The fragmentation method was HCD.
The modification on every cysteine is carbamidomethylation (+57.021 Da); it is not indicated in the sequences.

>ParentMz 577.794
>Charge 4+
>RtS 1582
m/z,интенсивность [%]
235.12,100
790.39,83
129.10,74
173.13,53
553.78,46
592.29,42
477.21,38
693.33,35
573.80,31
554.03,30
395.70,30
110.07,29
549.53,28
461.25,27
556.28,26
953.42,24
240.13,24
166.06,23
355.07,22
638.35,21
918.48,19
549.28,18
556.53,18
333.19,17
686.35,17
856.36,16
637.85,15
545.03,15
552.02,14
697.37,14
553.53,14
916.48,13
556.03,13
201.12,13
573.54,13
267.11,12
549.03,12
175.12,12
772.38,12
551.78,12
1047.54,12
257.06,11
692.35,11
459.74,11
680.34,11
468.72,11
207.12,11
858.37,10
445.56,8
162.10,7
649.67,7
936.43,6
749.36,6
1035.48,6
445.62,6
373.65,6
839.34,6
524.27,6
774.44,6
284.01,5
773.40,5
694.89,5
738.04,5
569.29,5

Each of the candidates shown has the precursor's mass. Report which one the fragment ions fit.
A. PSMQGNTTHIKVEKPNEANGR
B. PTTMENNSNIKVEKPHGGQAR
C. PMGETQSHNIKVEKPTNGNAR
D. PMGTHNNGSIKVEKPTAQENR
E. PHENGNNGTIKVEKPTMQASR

E = PHENGNNGTIKVEKPTMQASR. Matched b and y fragment ions: 1 for A, 1 for B, 2 for C, 2 for D and 14 for E.

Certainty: secure
Annotated peaks: imm H 110.07, y1 175.12, a2 207.12, b2 235.12, internal HE 267.11, y3 333.19, b7-17(2+) 373.65, y7(2+) 395.70, y8(2+) 459.74, y4 461.25, y9(2+) 524.27, y20(4+) 553.53, precursor-17(4+) 573.54, y10(2+) 573.80, y5 592.29, y11(2+) 637.85, y11(2+) 13C 638.35, y6 693.33, y7-18 772.38, y7 790.39, y8 918.48, y9 1047.54